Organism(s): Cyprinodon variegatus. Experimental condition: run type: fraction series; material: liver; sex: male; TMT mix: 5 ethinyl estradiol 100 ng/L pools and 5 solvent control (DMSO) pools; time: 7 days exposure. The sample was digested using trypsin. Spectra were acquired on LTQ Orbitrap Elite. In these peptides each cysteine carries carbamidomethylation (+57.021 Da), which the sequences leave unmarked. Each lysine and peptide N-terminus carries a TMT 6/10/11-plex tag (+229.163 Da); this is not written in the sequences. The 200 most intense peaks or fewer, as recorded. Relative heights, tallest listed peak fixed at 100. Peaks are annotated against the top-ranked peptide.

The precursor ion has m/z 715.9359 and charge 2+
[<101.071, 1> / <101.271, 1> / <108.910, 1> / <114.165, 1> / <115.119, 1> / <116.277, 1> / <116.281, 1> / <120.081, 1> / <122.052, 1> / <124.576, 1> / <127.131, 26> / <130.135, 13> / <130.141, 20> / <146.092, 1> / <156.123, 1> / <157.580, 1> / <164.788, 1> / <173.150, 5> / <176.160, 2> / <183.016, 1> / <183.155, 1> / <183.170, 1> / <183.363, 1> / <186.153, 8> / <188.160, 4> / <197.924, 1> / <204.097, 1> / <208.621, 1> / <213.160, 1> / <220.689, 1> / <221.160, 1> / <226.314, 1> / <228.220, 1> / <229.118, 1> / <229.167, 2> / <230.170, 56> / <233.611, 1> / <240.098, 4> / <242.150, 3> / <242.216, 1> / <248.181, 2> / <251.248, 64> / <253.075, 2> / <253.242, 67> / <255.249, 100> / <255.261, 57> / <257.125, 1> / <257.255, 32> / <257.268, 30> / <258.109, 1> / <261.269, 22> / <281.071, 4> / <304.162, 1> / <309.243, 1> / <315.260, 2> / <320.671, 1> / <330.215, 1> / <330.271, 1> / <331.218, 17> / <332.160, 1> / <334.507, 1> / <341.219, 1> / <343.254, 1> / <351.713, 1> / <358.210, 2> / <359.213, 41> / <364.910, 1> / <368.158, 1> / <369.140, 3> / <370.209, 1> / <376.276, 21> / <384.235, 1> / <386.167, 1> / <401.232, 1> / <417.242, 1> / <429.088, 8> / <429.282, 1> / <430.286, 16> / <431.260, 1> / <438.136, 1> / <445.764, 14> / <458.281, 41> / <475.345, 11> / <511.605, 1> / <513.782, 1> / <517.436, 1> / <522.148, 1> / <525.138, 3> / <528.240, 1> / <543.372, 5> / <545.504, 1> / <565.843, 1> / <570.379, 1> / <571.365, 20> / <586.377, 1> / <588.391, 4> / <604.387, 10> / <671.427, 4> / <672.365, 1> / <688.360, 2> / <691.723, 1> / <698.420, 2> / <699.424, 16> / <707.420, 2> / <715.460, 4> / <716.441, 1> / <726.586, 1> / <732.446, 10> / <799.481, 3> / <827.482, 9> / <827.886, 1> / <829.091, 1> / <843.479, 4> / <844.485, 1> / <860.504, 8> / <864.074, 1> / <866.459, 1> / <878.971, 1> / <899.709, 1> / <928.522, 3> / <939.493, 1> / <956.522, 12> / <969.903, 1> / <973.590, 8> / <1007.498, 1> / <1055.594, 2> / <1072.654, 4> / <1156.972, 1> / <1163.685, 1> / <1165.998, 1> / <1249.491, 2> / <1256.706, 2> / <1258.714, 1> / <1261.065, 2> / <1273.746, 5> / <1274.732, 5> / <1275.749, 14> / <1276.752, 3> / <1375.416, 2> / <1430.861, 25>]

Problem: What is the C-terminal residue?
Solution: K, lysine.

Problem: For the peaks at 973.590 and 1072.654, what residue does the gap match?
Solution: Gap 99.064: valine (V), residue mass 99.068.

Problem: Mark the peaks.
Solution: 376.276 (y1 +K), 475.345 (y2 +V), 604.387 (y3 +E), 732.446 (y4 +Q), 860.504 (y5 +Q), 973.590 (y6 +I), 1072.654 (y7 +V), 359.213 (b1 +E), 458.281 (b2 +V), 571.365 (b3 +I), 699.424 (b4 +Q), 827.482 (b5 +Q), 956.522 (b6 +E), 1055.594 (b7 +V), 586.377 (y3-H2O), 358.210 (y4-NH3++), 843.479 (y5-NH3), 939.493 (b6-NH3), 331.218 (a1), 430.286 (a2), 543.372 (a3), 671.427 (a4), 707.420 (precursor-NH3++), 1430.861 (precursor), 341.219 (int VIQ), 368.158 (int QQE-H2O), 370.209 (int IQQ), 386.167 (int QQE), 101.071 (imm. Q), 230.170 (tag ion), 127.131 (tag reporter), 130.135 (tag reporter), 130.141 (tag reporter), 844.485 (y5-NH3 isotope)

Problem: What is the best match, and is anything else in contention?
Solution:
1. EVIQQEVK (0.99)